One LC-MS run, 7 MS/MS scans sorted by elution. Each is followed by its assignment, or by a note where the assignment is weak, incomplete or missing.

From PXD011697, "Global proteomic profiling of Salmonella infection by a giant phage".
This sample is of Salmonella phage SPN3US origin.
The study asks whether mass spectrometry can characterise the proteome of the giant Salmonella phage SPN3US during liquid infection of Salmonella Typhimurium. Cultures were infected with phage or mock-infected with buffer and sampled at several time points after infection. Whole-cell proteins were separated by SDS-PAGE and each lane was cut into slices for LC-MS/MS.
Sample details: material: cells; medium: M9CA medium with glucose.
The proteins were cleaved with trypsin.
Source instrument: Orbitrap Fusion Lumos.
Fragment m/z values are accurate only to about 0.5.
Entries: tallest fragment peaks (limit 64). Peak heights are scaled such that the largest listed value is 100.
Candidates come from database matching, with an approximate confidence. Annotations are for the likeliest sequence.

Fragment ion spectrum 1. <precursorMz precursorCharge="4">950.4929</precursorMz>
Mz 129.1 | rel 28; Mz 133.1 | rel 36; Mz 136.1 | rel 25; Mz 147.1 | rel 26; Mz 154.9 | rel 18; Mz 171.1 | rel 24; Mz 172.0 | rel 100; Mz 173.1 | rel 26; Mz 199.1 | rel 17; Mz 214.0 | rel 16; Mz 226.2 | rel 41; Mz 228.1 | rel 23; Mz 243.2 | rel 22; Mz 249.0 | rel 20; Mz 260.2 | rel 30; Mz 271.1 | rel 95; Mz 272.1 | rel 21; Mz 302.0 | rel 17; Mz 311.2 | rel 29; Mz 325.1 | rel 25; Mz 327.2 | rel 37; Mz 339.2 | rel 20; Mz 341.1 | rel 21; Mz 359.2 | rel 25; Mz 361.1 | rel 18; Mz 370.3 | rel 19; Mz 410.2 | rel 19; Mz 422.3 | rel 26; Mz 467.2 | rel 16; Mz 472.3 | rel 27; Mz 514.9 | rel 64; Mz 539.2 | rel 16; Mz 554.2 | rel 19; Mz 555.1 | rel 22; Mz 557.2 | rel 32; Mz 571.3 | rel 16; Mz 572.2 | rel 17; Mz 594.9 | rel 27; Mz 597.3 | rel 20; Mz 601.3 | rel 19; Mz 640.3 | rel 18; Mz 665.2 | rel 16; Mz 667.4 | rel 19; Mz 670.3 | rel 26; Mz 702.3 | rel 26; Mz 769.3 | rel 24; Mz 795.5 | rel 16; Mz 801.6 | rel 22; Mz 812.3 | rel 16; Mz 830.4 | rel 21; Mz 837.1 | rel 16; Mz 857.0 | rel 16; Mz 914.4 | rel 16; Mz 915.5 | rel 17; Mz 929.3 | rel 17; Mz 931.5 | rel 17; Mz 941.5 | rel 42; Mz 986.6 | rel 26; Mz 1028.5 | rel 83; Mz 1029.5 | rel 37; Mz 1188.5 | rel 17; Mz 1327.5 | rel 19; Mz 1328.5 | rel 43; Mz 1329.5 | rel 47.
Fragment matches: 147.1 y1 | 260.2 y2 | 359.2 y3 | 472.3 y4 | 601.3 y5 | 830.4 y7 | 931.5 y8 | 1028.5 y9 | 514.9 y9(2+) | 1188.5 y10 | 594.9 y10(2+) | 172.0 b2 | 271.1 b3 | 597.3 b6 | 986.6 b18(2+) | 129.1 y1-18 | 467.2 b5-17 | 667.4 b7-17 | 702.3 y6 or b14-18(2+) | 914.4 y17(2+) or y8-17 | 1029.5 y9 M+1
Suggested sequence: GNVVNLSLGFSHPVDH(+57.02)QLPAGITAEC(+57.02)PTQTEIVLK
Match confidence: 0.35
Alternatives: GNVVNLSLGFSH(+57.02)PVDHQLPAGITAEC(+57.02)PTQTEIVLK 0.30
The site of the modification is ambiguous.

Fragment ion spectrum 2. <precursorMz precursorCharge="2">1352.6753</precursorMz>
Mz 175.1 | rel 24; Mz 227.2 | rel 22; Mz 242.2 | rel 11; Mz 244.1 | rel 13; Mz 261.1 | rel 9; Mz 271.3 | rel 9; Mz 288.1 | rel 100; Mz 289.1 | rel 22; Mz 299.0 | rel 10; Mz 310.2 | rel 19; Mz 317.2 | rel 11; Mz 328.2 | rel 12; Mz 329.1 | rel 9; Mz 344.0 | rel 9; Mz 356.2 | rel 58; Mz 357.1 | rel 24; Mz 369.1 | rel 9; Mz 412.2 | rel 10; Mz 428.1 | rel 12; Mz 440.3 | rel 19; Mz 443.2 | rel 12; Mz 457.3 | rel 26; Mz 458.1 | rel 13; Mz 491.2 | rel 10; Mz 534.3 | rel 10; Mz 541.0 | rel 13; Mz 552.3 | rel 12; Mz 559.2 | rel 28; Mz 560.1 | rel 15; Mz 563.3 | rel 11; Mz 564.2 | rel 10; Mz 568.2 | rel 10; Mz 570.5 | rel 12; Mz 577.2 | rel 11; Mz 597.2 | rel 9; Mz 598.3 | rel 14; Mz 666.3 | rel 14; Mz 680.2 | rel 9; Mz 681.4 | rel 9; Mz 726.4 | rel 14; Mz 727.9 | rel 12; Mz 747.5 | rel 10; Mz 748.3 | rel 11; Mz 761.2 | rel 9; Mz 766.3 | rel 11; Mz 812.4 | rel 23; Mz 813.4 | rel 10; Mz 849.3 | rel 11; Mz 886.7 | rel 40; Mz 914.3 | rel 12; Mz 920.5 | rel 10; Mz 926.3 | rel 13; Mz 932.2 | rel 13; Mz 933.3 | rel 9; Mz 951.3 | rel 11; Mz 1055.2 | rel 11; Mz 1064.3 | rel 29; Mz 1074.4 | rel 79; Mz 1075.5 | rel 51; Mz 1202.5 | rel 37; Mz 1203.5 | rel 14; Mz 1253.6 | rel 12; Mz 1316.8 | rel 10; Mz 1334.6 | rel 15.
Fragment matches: 175.1 y1 | 288.1 y2 | 1074.4 y9 | 1202.5 y10 | 886.7 y15(2+) | 261.1 b2 | 577.2 b6 | 932.2 b9 | 559.2 b6-18 | 914.3 b9-18 | 933.3 b9 M+1 | 1075.5 y9 M+1 | 1203.5 y10 M+1
Suggested sequence: EMGSATPEEPVLFIKPETALC(+57.02)DIR selected as M+1
Match confidence: 0.90
PTMs: carbamidomethylation on C21
Elemental formula: C118H191N29O39S2

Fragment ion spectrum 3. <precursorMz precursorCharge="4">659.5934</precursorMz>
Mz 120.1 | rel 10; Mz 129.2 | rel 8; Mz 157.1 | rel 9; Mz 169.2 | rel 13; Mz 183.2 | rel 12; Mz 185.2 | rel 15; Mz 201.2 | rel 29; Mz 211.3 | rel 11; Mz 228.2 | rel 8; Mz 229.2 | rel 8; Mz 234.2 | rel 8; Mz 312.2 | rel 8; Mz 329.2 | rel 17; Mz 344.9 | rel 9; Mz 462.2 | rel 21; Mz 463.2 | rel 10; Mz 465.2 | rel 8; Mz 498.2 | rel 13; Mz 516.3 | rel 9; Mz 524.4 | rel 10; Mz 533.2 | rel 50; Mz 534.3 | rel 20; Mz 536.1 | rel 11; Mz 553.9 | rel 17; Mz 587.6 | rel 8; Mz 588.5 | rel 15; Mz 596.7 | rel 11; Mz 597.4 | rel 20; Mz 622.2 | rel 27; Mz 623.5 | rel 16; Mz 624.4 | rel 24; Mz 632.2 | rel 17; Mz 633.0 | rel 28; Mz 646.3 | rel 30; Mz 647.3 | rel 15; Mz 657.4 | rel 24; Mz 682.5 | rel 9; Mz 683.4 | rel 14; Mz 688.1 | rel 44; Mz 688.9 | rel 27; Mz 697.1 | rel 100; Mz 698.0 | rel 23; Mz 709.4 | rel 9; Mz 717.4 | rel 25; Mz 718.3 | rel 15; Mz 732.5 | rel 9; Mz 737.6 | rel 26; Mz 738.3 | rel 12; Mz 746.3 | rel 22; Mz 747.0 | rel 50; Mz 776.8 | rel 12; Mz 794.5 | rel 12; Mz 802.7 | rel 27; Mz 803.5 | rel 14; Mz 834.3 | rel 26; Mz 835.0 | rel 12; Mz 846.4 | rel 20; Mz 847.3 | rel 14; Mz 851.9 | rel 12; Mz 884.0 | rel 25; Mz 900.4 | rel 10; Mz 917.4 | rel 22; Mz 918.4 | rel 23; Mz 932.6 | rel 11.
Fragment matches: 234.2 y2 | 462.2 y4 | 533.2 y5 | 646.3 y6 | 717.4 y7 | 846.4 y8 | 917.4 y9 | 632.2 b12(2+) | 697.1 b13(2+) | 746.3 b14(2+) | 918.4 b9-17 | 688.1 b13-18(2+) | 900.4 y9-17 or y17(2+) | 534.3 y5 M+1 | 647.3 y6 M+1 | 847.3 y8 M+1
Suggested sequence: QALNNGHTVEQAEVLLAEALANNSK selected as M+1
Match confidence: 0.98
PTMs: none
Elemental formula: C111H184N34O40

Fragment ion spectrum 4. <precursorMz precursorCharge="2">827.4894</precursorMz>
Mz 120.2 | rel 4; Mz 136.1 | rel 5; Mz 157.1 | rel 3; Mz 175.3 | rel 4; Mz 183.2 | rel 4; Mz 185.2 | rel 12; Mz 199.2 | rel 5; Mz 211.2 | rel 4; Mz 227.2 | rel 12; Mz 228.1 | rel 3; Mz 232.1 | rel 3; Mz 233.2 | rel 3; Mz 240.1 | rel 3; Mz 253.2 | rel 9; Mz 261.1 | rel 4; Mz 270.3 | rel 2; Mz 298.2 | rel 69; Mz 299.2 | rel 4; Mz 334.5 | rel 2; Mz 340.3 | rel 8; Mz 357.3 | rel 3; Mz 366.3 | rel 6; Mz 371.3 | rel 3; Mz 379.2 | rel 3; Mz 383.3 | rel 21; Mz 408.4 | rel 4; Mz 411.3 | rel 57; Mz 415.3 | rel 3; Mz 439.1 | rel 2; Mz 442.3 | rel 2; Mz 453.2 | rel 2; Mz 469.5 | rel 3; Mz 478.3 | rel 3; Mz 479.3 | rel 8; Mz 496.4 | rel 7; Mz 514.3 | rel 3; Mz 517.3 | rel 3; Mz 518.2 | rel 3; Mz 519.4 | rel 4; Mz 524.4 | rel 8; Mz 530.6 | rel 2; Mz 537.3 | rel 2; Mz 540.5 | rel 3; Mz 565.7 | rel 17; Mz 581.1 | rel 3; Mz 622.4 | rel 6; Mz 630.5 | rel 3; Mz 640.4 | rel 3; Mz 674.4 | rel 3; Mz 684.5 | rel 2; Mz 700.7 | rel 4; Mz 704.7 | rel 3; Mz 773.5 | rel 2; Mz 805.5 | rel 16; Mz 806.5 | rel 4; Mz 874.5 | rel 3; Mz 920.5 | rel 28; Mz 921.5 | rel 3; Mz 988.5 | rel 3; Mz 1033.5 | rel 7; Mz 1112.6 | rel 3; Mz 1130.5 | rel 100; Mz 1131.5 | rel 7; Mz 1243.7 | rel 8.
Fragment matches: 175.3 y1 | 232.1 y2 | 379.2 y3 | 478.3 y4 | 805.5 y8 | 920.5 y9 | 1033.5 y10 | 517.3 y10(2+) | 1130.5 y11 | 565.7 y11(2+) | 1243.7 y12 | 622.4 y12(2+) | 185.2 b2 | 298.2 b3 | 411.3 b4 | 524.4 b5 | 1112.6 y11-18 | 270.3 a3 | 383.3 a4 | 496.4 a5 | 120.2 imm. F | 806.5 y8 M+1 | 921.5 y9 M+1 | 1131.5 y11 M+1
Suggested sequence: IALLLPLN(+0.98)GQAAVFGR
Match confidence: 0.90
PTMs: deamidation on N8
Elemental formula: C77H128N20O20

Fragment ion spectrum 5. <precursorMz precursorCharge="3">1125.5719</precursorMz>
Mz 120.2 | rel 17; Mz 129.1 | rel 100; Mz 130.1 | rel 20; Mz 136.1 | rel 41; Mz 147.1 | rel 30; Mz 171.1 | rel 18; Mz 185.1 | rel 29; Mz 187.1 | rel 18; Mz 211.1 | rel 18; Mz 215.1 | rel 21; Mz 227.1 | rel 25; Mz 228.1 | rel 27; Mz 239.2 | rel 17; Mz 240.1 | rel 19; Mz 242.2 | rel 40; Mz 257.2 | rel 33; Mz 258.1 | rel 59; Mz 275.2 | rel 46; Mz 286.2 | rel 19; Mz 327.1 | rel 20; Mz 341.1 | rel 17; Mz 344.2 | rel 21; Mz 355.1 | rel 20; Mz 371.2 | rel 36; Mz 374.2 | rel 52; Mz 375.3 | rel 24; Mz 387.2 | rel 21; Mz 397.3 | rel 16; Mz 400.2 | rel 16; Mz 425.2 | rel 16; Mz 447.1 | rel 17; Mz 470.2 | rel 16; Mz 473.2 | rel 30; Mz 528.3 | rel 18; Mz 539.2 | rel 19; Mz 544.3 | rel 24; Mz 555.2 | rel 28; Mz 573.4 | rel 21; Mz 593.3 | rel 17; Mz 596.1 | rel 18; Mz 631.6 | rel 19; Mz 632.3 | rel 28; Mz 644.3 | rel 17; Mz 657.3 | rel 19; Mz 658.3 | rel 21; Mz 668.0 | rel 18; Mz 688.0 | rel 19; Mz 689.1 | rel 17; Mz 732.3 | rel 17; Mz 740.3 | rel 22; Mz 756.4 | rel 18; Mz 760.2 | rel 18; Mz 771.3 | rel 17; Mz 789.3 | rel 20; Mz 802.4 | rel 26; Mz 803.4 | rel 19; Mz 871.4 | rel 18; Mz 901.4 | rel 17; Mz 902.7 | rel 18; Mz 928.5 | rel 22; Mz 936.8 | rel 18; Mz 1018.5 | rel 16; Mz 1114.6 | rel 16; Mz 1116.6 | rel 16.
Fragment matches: 147.1 y1 | 275.2 y2 | 374.2 y3 | 473.2 y4 | 544.3 y5 | 657.3 y6 | 756.4 y7 | 871.4 y8 | 242.2 b2 | 371.2 b3 | 573.4 b5 | 344.2 b6(2+) | 802.4 b7 | 1116.6 b10 | 129.1 y1-18 | 257.2 y2-18 | 258.1 y2-17 | 120.2 imm. F | 136.1 imm. Y
Suggested sequence: LKETTNN(+0.98)GQEDYYTITELFNKDVLAVVQK
Match confidence: 0.65
Alternatives: LKETTNNGQEDYYTITELFN(+0.98)KDVLAVVQK 0.15; LKETTN(+0.98)NGQEDYYTITELFNKDVLAVVQK 0.10
The site of the modification is ambiguous.

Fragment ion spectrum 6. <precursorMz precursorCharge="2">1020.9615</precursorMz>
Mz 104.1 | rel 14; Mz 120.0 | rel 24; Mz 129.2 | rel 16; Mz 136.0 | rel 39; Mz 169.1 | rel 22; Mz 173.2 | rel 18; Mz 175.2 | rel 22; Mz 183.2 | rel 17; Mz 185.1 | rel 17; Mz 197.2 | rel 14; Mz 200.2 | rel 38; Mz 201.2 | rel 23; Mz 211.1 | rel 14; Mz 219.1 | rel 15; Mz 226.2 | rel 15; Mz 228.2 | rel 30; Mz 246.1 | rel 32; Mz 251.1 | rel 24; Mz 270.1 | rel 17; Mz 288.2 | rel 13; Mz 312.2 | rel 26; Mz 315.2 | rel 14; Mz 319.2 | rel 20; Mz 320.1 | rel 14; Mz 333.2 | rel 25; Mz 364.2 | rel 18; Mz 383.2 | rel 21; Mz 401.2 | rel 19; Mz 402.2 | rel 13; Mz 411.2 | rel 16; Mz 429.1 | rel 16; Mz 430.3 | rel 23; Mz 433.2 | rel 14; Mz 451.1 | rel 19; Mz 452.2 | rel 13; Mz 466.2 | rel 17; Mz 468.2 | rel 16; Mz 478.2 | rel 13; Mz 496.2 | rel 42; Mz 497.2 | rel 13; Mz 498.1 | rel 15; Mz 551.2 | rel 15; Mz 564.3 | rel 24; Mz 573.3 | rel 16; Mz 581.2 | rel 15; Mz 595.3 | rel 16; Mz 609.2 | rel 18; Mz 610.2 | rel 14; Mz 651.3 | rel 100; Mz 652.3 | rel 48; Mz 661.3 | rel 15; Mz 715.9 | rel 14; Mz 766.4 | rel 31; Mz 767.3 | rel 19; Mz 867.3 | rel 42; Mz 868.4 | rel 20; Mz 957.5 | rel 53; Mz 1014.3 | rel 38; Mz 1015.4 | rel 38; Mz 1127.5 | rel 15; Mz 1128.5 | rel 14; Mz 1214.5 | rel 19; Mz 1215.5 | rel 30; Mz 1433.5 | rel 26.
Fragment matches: 175.2 y1 | 319.2 y3 | 466.2 y4 | 651.3 y6 | 766.4 y7 | 867.3 y8 | 1014.3 y9 | 1127.5 y10 | 564.3 y10(2+) | 1214.5 y11 | 251.1 b2 | 496.2 b4 | 609.2 b5 | 364.2 b3-18 | 478.2 b4-18 | 468.2 a4 | 581.2 a5 | 104.1 imm. M | 120.0 imm. F | 497.2 b4 M+1 | 652.3 y6 M+1 | 767.3 y7 M+1 | 868.4 y8 M+1
Suggested sequence: YSMNISMSLFTN(+0.98)GQFSGR
Match confidence: 0.75
Alternatives: YSMNISMSLFTNGQ(+0.98)FSGR 0.20
The site of the modification is ambiguous.

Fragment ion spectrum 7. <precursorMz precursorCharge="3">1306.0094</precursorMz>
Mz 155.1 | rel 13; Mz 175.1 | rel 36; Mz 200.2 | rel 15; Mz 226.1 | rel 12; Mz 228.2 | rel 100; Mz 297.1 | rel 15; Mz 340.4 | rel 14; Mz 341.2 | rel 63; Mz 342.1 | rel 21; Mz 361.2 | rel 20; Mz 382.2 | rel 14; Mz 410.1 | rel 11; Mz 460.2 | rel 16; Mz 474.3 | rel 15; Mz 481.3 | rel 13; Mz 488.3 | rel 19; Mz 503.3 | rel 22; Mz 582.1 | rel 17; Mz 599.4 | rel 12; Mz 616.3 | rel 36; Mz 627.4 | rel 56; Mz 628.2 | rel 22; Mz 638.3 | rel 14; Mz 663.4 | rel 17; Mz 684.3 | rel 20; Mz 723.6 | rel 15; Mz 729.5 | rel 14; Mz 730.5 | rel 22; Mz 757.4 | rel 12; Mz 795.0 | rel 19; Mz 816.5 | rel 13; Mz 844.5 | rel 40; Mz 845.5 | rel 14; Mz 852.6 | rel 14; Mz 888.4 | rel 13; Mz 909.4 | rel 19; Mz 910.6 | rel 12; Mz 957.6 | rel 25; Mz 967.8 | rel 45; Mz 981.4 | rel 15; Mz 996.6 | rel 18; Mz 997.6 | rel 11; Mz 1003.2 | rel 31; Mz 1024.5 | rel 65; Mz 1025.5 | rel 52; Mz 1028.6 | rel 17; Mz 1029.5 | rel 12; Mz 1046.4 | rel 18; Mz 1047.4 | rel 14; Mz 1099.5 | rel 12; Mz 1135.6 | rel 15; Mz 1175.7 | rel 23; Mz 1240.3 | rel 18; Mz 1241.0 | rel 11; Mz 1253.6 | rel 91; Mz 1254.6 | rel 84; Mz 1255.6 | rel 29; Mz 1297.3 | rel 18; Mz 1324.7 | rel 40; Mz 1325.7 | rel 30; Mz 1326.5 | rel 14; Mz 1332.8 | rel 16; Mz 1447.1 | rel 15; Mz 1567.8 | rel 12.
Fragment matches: 175.1 y1 | 361.2 y3 | 474.3 y4 | 844.5 y8 | 957.6 y9 | 1028.6 y10 | 1099.5 y11 | 1253.6 y13 | 627.4 y13(2+) | 1324.7 y14 | 852.6 y17(2+) | 967.8 y19(2+) | 1447.1 y28(2+) | 228.2 b2 | 341.2 b3 | 488.3 b4 | 616.3 b5 | 729.5 b6 | 816.5 b7 | 1024.5 b9 | 1175.7 b21(2+) | 1240.3 b22(2+) | 996.6 a9 | 845.5 y8 M+1 | 1025.5 b9 M+1 | 1029.5 y10 M+1 | 1254.6 y13 M+1 | 1325.7 y14 M+1
Suggested sequence: LNLFQLSAHPGIVQEGYDETDEIAPGAALGSLLLSVR, carrying a sodium ion in place of a proton (+21.982 Da) at an undetermined site
Match confidence: 0.90